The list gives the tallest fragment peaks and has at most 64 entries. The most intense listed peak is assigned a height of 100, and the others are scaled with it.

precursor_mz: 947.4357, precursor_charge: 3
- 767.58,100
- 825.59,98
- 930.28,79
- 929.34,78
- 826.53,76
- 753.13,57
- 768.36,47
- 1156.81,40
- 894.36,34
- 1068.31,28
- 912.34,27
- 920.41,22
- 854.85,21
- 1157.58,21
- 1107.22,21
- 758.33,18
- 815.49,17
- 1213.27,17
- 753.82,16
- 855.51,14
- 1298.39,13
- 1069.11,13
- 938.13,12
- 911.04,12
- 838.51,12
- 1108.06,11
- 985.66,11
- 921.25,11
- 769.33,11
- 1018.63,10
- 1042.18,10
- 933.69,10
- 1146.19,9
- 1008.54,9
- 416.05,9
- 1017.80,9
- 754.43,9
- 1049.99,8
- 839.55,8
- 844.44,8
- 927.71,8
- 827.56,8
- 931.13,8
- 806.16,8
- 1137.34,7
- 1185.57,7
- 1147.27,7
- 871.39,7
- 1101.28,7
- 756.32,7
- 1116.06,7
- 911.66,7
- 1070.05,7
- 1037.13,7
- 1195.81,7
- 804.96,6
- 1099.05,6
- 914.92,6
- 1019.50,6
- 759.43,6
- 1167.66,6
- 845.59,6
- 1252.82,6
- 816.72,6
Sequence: MFHIVDTNC[Carbamidomethyl]NPGLADHFIPANDDAR
Chance of being right: 0.90
PTMs: carbamidomethylation on C9
Monoisotopic mass: 2839.2806 Da
Observed mass: 2839.285 Da
Ion assignments:
* 416.05 = b3
* 756.32 = y14 2+
* 758.33 = y7
* 759.43 = y7 isotope
* 804.96 = y15 2+
* 844.44 = b7
* 854.85 = y23 3+
* 871.39 = y8
* 912.34 = b16 2+
* 985.66 = b17 2+
* 1018.63 = y9
* 1019.50 = y9 isotope
* 1042.18 = b18 2+
* 1107.22 = y20 2+
* 1156.81 = y21 2+
* 1213.27 = y22 2+
* 1298.39 = b23 2+

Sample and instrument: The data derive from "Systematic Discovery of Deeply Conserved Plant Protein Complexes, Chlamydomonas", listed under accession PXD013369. Taxon: Chlamydomonas reinhardtii. Sample conditions: run type: fraction series; strain: UTEX 2337 (cell wall-less); material: whole cells; extract: nuclear extract (CelLytic PN kit); method: size exclusion fractionation (BioSep-SEC-s4000), Orbitrap Fusion; fraction: 14. The sample was digested using trypsin. Expect fragment mass errors of up to 0.5 m/z.